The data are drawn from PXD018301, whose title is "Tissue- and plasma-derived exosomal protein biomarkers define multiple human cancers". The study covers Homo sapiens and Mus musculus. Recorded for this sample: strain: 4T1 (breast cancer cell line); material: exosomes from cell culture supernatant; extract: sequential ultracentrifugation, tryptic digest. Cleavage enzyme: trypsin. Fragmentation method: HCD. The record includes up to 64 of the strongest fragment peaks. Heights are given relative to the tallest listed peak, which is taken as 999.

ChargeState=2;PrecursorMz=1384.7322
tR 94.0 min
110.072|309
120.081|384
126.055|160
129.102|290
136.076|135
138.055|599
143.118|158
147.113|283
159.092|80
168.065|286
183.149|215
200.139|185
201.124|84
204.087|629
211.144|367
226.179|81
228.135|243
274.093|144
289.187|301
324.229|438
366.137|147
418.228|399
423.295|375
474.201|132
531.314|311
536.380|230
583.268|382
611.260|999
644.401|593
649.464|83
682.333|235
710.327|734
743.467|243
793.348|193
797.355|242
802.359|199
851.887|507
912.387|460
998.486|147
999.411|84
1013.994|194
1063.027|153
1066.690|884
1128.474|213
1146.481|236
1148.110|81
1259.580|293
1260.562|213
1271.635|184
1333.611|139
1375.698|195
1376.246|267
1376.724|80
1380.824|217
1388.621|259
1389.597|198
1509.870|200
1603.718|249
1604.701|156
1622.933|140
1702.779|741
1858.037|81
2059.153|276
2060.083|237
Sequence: [Carbamidomethyl]-AVMDHVSDSFLETNVPLLVLIEAAK
Confidence: low
Other possibilities: AVM[Carbamidomethyl]DHVSDSFLETNVPLLVLIEAAK (very low)
Observed mass: 2767.450 Da
Explained peaks under the best match:
110.072|309 [H immonium]
120.081|384 [F immonium]
126.055|160 [?]
129.102|290 [y1-H2O+]
136.076|135 [?]
138.055|599 [?]
143.118|158 [?]
147.113|283 [y1+]
159.092|80 [?]
168.065|286 [?]
183.149|215 [internal PL-CO]
200.139|185 [a2+]
201.124|84 [y2-NH3+]
204.087|629 [?]
211.144|367 [internal PL]
226.179|81 [?]
228.135|243 [b2+]
274.093|144 [?]
289.187|301 [y3+]
324.229|438 [internal PLL]
366.137|147 [?]
418.228|399 [y4+]
423.295|375 [internal VPLL]
474.201|132 [b4+]
531.314|311 [y5+]
536.380|230 [internal PLLVL]
583.268|382 [a5+]
611.260|999 [b5+]
644.401|593 [y6+]
649.464|83 [internal PLLVLI]
682.333|235 [a6+]
710.327|734 [b6+]
743.467|243 [y7+]
793.348|193 [b14-H2O++]
797.355|242 [b7+]
802.359|199 [b14++]
851.887|507 [b15++]
912.387|460 [b8+]
998.486|147 [?]
999.411|84 [b9+]
1013.994|194 [?]
1063.027|153 [b19++]
1066.690|884 [y10+]
1128.474|213 [b10-H2O+]
1146.481|236 [b10+]
1148.110|81 [?]
1259.580|293 [b11+]
1260.562|213 [?]
1271.635|184 [?]
1333.611|139 [?]
1375.698|195 [precursor-H2O++]
1376.246|267 [?]
1376.724|80 [?]
1380.824|217 [y13+]
1388.621|259 [b12+]
1389.597|198 [?]
1509.870|200 [y14+]
1603.718|249 [b14+]
1604.701|156 [?]
1622.933|140 [?]
1702.779|741 [b15+]
1858.037|81 [?]
2059.153|276 [y19+]
2060.083|237 [?]